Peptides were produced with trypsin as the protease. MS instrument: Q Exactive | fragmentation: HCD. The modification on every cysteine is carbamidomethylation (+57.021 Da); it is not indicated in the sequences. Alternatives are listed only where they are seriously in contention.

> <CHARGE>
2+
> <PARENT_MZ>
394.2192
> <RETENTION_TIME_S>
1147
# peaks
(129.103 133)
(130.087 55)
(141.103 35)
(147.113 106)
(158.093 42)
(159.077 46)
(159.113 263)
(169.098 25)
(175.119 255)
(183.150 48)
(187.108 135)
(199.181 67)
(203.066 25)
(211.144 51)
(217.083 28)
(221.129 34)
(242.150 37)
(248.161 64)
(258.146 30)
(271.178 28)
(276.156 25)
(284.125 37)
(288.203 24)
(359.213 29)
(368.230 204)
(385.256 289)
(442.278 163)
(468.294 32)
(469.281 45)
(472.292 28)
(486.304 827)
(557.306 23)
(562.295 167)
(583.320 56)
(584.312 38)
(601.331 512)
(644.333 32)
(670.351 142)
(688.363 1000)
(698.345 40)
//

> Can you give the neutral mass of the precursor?
786.424 Da, i.e. (m/z − 1.00728) × 2.

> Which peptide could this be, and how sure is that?
VSN(deam)TPLR, probability 99%

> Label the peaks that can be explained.
- 158.093: y1-NH3
- 159.113: a2
- 169.098: b2-H2O
- 175.119: y1
- 183.150: internal PL-CO
- 187.108: b2
- 203.066: internal SN(deam)
- 211.144: internal PL
- 217.083: internal N(deam)T
- 271.178: y2-NH3
- 284.125: b3-H2O
- 288.203: y2
- 368.230: y3-NH3
- 385.256: y3
- 468.294: y4-H2O
- 469.281: y4-NH3
- 486.304: y4
- 583.320: y5-H2O
- 601.331: y5
- 670.351: y6-H2O
- 688.363: y6

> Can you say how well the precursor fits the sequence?
Expected m/z 394.2191; deviation +0.4 ppm.

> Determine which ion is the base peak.
The ion y6 gives the peak at m/z 688.363; it corresponds to the last 6 residues (SNTPLR), charge 1+.

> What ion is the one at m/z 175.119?
The signal at m/z 175.119 corresponds to y1, namely the last residue (R), charge 1+.